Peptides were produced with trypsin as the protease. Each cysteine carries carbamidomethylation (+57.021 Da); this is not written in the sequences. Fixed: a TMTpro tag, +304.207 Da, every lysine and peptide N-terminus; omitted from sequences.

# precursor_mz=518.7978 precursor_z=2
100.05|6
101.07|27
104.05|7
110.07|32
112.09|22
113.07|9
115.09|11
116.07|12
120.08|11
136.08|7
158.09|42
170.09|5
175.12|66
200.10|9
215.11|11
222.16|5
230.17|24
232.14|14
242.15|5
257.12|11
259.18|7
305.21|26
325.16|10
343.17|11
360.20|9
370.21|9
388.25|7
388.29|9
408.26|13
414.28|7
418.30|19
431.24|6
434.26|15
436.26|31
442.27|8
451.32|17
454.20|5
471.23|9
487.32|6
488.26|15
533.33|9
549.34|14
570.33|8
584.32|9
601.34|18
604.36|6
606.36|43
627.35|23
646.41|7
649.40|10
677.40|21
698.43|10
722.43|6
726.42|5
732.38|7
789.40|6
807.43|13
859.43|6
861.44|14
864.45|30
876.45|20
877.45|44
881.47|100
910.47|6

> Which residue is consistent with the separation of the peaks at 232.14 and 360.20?
Gap 128.06: glutamine (Q), residue mass 128.06.

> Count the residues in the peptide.
The peptide has 7 residues.

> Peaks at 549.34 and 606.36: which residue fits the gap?
The two peaks differ by 57.02; this matches glycine (G), residue mass 57.02.

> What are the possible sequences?
MLGAQGR - 99%

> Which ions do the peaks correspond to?
m/z 175.12: y(1)
m/z 606.36: b(3)
m/z 158.09: y(1)-17
m/z 436.26: b(1)
m/z 101.07: imm. Q
m/z 305.21: cleaved tag
m/z 112.09: imm. R-17
m/z 677.40: b(4)
m/z 601.34: y(6)
m/z 488.26: y(5)
m/z 549.34: b(2)
m/z 232.14: y(2)
m/z 408.26: a(1)
m/z 343.17: y(3)-17
m/z 215.11: y(2)-17
m/z 257.12: internal GAQ
m/z 649.40: a(4)
m/z 370.21: internal LGAQ
m/z 471.23: y(5)-17
m/z 584.32: y(6)-17
m/z 360.20: y(3)
m/z 104.05: imm. M
m/z 431.24: y(4)
m/z 242.15: internal LGA

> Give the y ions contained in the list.
y1, y2, y3, y4, y5 and y6.

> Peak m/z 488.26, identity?
At m/z 488.26: y(5), corresponding to the last 5 residues (GAQGR), charge 1+.

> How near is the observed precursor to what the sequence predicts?
The deviation from the calculated m/z of 518.7983 is -0.9 ppm.